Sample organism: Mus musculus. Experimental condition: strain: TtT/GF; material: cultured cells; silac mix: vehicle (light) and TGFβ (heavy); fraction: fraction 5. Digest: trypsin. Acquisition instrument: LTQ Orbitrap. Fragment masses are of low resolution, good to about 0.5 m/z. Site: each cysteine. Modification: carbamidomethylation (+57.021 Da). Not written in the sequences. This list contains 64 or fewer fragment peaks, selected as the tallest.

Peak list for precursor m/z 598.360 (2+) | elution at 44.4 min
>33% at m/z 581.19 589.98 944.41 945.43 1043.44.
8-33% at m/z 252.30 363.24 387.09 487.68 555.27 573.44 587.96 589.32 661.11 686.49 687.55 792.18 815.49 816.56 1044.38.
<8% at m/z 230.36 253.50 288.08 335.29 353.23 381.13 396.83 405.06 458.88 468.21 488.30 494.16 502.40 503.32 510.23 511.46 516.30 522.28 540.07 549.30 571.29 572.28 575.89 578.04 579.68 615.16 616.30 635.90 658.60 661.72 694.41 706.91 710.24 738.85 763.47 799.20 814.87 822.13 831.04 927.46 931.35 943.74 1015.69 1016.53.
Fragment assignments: 944.41 is b8 | 945.43 is b8 M+1 | 1043.44 is b9 | 815.49 is b7 | 1044.38 is b9 M+1 | 686.49 is b6 | 252.30 is y2 | 555.27 is b5-H2O | 589.32 is precursor-H2O++ | 573.44 is b5 | 816.56 is b7 M+1 | 363.24 is y3-H2O | 687.55 is b6 M+1 | 694.41 is y6 | 510.23 is y4 | 502.40 is b4 | 1016.53 is y9-NH3 | 927.46 is b8-NH3 | 381.13 is y3
Likeliest peptide: R(+6)LPEAIEEVK(+6)
Conf.: very strong
Modified residues: a heavy SILAC label on R1 and a heavy SILAC label on K10 | Elemental formula: C40[13C]12H90N14O17 | Calculated monoisotopic mass: 1194.7011 Da | Intensity explained: 47% | Bonds covered: 6 of 9 | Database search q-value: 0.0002 | Neutral mass: 1194.705 Da | Order not shown by the fragments: R1-E4